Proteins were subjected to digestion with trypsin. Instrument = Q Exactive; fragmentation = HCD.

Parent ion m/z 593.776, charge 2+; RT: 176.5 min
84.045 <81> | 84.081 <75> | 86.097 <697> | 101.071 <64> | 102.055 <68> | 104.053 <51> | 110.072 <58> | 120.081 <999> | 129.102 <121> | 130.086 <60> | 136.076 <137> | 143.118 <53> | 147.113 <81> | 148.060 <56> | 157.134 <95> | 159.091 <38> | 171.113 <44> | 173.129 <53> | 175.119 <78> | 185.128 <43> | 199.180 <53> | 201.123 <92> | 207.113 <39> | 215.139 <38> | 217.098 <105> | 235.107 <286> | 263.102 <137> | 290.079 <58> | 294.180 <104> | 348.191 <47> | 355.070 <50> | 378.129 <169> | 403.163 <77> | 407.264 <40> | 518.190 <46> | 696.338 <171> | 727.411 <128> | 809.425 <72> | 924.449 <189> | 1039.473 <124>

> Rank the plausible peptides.
FDDIC[Carbamidomethyl]EIFK [99%]

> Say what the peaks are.
147.113 y1 +K, 294.180 y2 +F, 407.264 y3 +I, 696.338 y5 +C[Carbamidomethyl]E, 809.425 y6 +I, 924.449 y7 +D, 1039.473 y8 +D, 263.102 b2 +FD, 378.129 b3 +D, 129.102 y1-H2O, 130.086 y1-NH3, 235.107 a2, 290.079 C[Carbamidomethyl]E internal, 403.163 IC[Carbamidomethyl]E internal, 518.190 DIC[Carbamidomethyl]E internal, 84.045 imm E-H2O, 84.081 imm K-NH3, 86.097 imm L/I, 102.055 imm E, 120.081 imm F

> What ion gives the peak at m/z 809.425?
m/z 809.425 is labelled y6, which refers to the last 6 residues (ICEIFK), charge 1+.

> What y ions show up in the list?
y1, y2, y3, y5, y6, y7 and y8.